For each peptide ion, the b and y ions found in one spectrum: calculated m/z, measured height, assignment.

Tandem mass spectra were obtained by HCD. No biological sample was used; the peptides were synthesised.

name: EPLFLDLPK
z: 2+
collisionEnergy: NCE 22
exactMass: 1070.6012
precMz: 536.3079
m_z: [147.1128, 227.1026, 244.1656, 340.1867, 357.2496, 366.7182, 423.2602, 471.7866, 472.2766, 487.2551, 585.3607, 600.3392, 715.3661, 732.4291, 828.4502, 845.5131, 942.5659]
ab: [0.040, 0.014, 0.403, 0.008, 0.148, 0.042, 0.457, 0.076, 0.694, 0.007, 1.000, 0.003, 0.008, 0.382, 0.006, 0.179, 0.002]
ann: ["y_1", "b_2", "y_2", "b_3", "y_3", "y_6^2+", "y_7^2+", "y_8^2+", "y_4", "b_4", "y_5", "b_5", "b_6", "y_6", "b_7", "y_7", "y_8"]

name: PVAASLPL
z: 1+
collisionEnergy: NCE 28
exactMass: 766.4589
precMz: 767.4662
m_z: [197.1284, 229.1547, 268.1656, 339.2027, 342.2387, 426.2347, 429.2708, 500.3079, 539.3188, 571.3450, 636.3715]
ab: [0.196, 0.417, 0.496, 0.853, 0.106, 0.897, 0.008, 0.012, 1.000, 0.024, 0.065]
ann: ["b_2", "y_2", "b_3", "b_4", "y_3", "b_5", "y_4", "y_5", "b_6", "y_6", "b_7"]

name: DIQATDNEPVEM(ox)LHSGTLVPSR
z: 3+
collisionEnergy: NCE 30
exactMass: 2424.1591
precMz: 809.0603
m_z: [175.1190, 229.1183, 262.1510, 357.1768, 359.2037, 428.2140, 458.2722, 477.2618, 607.3215, 671.8428, 729.4254, 769.9034, 816.4574, 834.4247, 891.4462, 948.9597, 953.5163, 999.4835, 1035.0021, 1538.7996]
ab: [0.117, 0.302, 0.041, 0.447, 0.777, 0.224, 0.082, 0.056, 0.052, 0.077, 0.146, 1.000, 0.308, 0.144, 0.171, 0.271, 0.190, 0.398, 0.226, 0.097]
ann: ["y_1", "b_2", "y_2", "b_3", "y_3", "b_4", "y_4", "y_9^2+", "y_11^2+", "y_12^2+", "y_7", "y_14^2+", "y_8", "y_15^2+", "y_16^2+", "y_17^2+", "y_9", "y_18^2+", "y_19^2+", "y_14"]

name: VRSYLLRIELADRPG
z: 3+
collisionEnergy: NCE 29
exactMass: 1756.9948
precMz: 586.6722
m_z: [173.0921, 256.1768, 329.1932, 343.2088, 444.2201, 444.7743, 506.2722, 515.2573, 565.8376, 619.3562, 622.3797, 626.8723, 628.3413, 657.8983, 708.4039, 715.4117, 732.4403, 751.9199, 757.3839, 793.4623, 870.4680]
ab: [0.581, 0.110, 0.538, 0.055, 0.074, 0.360, 0.075, 0.177, 0.407, 0.172, 0.080, 0.053, 0.404, 0.186, 0.094, 0.948, 0.111, 1.000, 0.236, 0.090, 0.210]
ann: ["y_2", "b_2", "y_3", "b_3", "y_4", "b_7^2+", "b_4", "y_5", "b_9^2+", "b_5", "b_10^2+", "y_11^2+", "y_6", "b_11^2+", "y_12^2+", "b_12^2+", "b_6", "y_13^2+", "y_7", "b_13^2+", "y_8"]

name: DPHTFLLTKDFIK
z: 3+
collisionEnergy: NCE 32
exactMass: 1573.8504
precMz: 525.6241
m_z: [147.1128, 213.0870, 260.1969, 325.6972, 350.1459, 376.2211, 407.2653, 432.7631, 451.1936, 489.3051, 522.2922, 527.2900, 562.8394, 584.8035, 598.2620, 613.3632, 650.3872, 681.8926, 711.3461, 751.4349, 824.4301, 864.5189, 925.4778, 977.6030, 1124.6714]
ab: [0.655, 0.082, 0.105, 0.113, 0.124, 0.215, 0.261, 0.165, 0.065, 0.079, 0.440, 0.168, 0.050, 0.074, 0.171, 0.574, 0.401, 0.432, 0.347, 1.000, 0.126, 0.323, 0.024, 0.125, 0.066]
ann: ["y_1", "b_2", "y_2", "y_5^2+", "b_3", "y_6^2+", "y_3", "y_7^2+", "b_4", "y_8^2+", "y_4", "b_9^2+", "y_9^2+", "b_10^2+", "b_5", "y_10^2+", "y_5", "y_11^2+", "b_6", "y_6", "b_7", "y_7", "b_8", "y_8", "y_9"]

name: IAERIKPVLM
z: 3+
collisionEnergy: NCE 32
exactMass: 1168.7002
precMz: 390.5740
m_z: [150.0583, 185.1284, 263.1424, 356.2292, 454.2898, 470.2722, 528.8154, 583.3562, 711.4512, 907.5724]
ab: [1.000, 0.130, 0.358, 0.081, 0.242, 0.293, 0.282, 0.097, 0.721, 0.362]
ann: ["y_1", "b_2", "y_2", "b_6^2+", "b_8^2+", "b_4", "y_9^2+", "b_5", "b_6", "b_8"]

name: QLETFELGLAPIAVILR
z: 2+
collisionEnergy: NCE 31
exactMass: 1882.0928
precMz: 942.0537
m_z: [175.1190, 242.1499, 288.2030, 371.1925, 401.2871, 571.3926, 781.5294, 852.5665, 965.6506, 1022.6721, 1135.7561, 1264.7987, 1411.8672, 1512.9148]
ab: [0.242, 0.239, 0.062, 0.199, 0.084, 0.065, 0.767, 0.660, 0.217, 1.000, 0.523, 0.368, 0.077, 0.059]
ann: ["y_1", "b_2", "y_2", "b_3", "y_3", "y_5", "y_7", "y_8", "y_9", "y_10", "y_11", "y_12", "y_13", "y_14"]

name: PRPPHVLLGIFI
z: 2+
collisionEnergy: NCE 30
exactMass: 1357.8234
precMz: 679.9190
m_z: [132.1019, 254.1611, 279.1703, 342.7007, 399.2427, 455.7847, 456.2893, 484.2954, 540.8375, 585.3256, 614.3717, 684.3940, 797.4781, 910.5621, 911.5713, 967.5836, 1080.6676, 1105.6769]
ab: [0.059, 0.215, 0.434, 0.239, 0.250, 0.202, 0.094, 1.000, 0.349, 0.070, 0.076, 0.090, 0.136, 0.091, 0.052, 0.228, 0.265, 0.038]
ann: ["y_1", "b_2", "y_2", "b_6^2+", "b_7^2+", "b_8^2+", "y_8^2+", "b_9^2+", "b_10^2+", "b_5", "b_11^2+", "b_6", "b_7", "b_8", "y_8", "b_9", "b_10", "y_10"]

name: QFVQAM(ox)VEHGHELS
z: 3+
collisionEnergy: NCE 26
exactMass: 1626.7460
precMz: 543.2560
m_z: [106.0499, 110.0706, 219.1339, 276.1343, 340.1616, 348.1765, 375.2027, 404.6828, 527.7347, 542.2569, 563.2533, 627.2826, 640.7957, 676.8168, 679.3158, 705.3170, 721.3338, 750.3510, 761.8590, 808.3584, 907.4268, 1054.4623, 1125.4994]
ab: [0.051, 0.050, 0.159, 0.169, 0.035, 0.041, 0.136, 0.048, 0.229, 0.076, 1.000, 0.823, 0.025, 0.630, 0.182, 0.127, 0.023, 0.108, 0.014, 0.070, 0.091, 0.036, 0.071]
ann: ["y_1", "Imm-H", "y_2", "b_2", "y_6^2+", "y_3", "b_3", "y_7^2+", "y_9^2+", "y_5", "y_10^2+", "y_11^2+", "b_11^2+", "y_12^2+", "y_6", "b_12^2+", "b_6", "y_13^2+", "b_13^2+", "y_7", "y_8", "y_9", "y_10"]

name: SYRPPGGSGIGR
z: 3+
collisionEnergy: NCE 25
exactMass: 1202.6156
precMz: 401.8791
m_z: [173.1159, 175.1190, 201.6266, 204.1055, 232.1404, 245.1426, 251.1026, 252.6319, 273.6534, 301.1583, 329.6690, 345.2245, 350.6905, 358.1797, 399.2169, 401.6957, 402.2459, 407.2037, 430.2065, 477.2674, 486.7485, 489.2780, 504.2565, 546.2994, 558.7991, 603.3209, 658.3307, 700.3737, 715.3522, 797.4265, 802.3842, 859.4057]
ab: [0.009, 0.022, 0.009, 0.014, 0.135, 0.045, 0.038, 0.032, 0.005, 0.008, 0.046, 0.070, 0.032, 0.043, 0.089, 0.030, 0.305, 0.138, 0.011, 1.000, 0.003, 0.085, 0.042, 0.108, 0.342, 0.141, 0.073, 0.030, 0.120, 0.032, 0.013, 0.034]
ann: ["y_3^2+", "y_1", "y_4^2+", "b_3^2+", "y_2", "y_5^2+", "b_2", "b_4^2+", "y_6^2+", "b_5^2+", "b_6^2+", "y_3", "y_8^2+", "b_7^2+", "y_9^2+", "b_8^2+", "y_4", "b_3", "b_9^2+", "y_10^2+", "b_10^2+", "y_5", "b_4", "y_6", "y_11^2+", "y_7", "b_6", "y_8", "b_7", "y_9", "b_8", "b_9"]

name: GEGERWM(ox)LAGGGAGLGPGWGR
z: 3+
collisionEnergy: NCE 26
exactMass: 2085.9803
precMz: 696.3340
m_z: [175.1190, 187.0713, 232.1404, 286.6506, 315.1613, 371.7034, 400.2141, 418.2197, 431.6793, 435.7327, 464.2434, 475.2412, 488.2213, 492.7541, 521.2649, 523.7398, 529.2365, 552.2505, 556.7834, 572.2939, 580.7613, 609.2720, 629.3154, 644.7906, 673.3013, 715.3158, 729.8433, 742.3995, 758.3541, 799.4210, 857.9333, 862.3512, 870.4581, 922.4547, 927.4796, 950.9654, 975.4353, 984.5010, 1041.5225, 1046.4724, 1103.4939, 1112.5596, 1160.5153, 1217.5367, 1225.6437, 1288.5739, 1345.5953, 1458.6794, 1515.7009]
ab: [0.012, 0.057, 0.107, 0.132, 0.083, 0.029, 0.039, 0.024, 0.060, 0.038, 0.010, 0.041, 0.097, 0.028, 0.065, 0.106, 0.028, 0.050, 0.040, 0.486, 0.063, 0.176, 1.000, 0.124, 0.225, 0.024, 0.093, 0.150, 0.089, 0.519, 0.014, 0.096, 0.089, 0.026, 0.097, 0.083, 0.105, 0.088, 0.422, 0.137, 0.078, 0.060, 0.041, 0.055, 0.011, 0.053, 0.079, 0.016, 0.012]
ann: ["y_1", "b_2", "y_2", "y_5^2+", "y_6^2+", "y_7^2+", "y_8^2+", "y_3", "b_7^2+", "y_9^2+", "y_10^2+", "y_4", "b_8^2+", "y_11^2+", "y_12^2+", "b_9^2+", "b_5", "b_10^2+", "y_13^2+", "y_5", "b_11^2+", "b_12^2+", "y_6", "b_13^2+", "b_14^2+", "b_6", "b_15^2+", "y_7", "b_16^2+", "y_8", "y_17^2+", "b_7", "y_9", "y_18^2+", "y_10", "y_19^2+", "b_8", "y_11", "y_12", "b_9", "b_10", "y_13", "b_11", "b_12", "y_14", "b_13", "b_14", "b_15", "b_16"]

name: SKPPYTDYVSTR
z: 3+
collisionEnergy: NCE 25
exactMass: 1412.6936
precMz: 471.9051
m_z: [175.1190, 182.1030, 205.6235, 216.1343, 231.6372, 276.1666, 287.1552, 313.1689, 313.1870, 337.6790, 363.1987, 370.6823, 395.1925, 410.2398, 421.2061, 462.2671, 476.7242, 502.7378, 526.2584, 551.2642, 573.3031, 599.7906, 625.3304, 663.8381, 674.3508, 740.3574, 789.3777, 841.4050, 952.4411, 1004.4683, 1051.5095, 1101.5211]
ab: [0.039, 0.011, 0.003, 0.329, 0.044, 0.047, 0.008, 0.065, 0.007, 0.027, 0.882, 0.006, 0.037, 0.035, 0.018, 0.608, 0.029, 0.008, 0.006, 0.060, 0.099, 1.000, 0.336, 0.016, 0.037, 0.226, 0.211, 0.091, 0.129, 0.012, 0.005, 0.015]
ann: ["y_1", "y_3^2+", "b_4^2+", "b_2", "y_4^2+", "y_2", "b_5^2+", "y_5^2+", "b_3", "b_6^2+", "y_3", "y_6^2+", "b_7^2+", "b_4", "y_7^2+", "y_4", "b_8^2+", "y_8^2+", "b_9^2+", "y_9^2+", "b_5", "y_10^2+", "y_5", "y_11^2+", "b_6", "y_6", "b_7", "y_7", "b_8", "y_8", "b_9", "y_9"]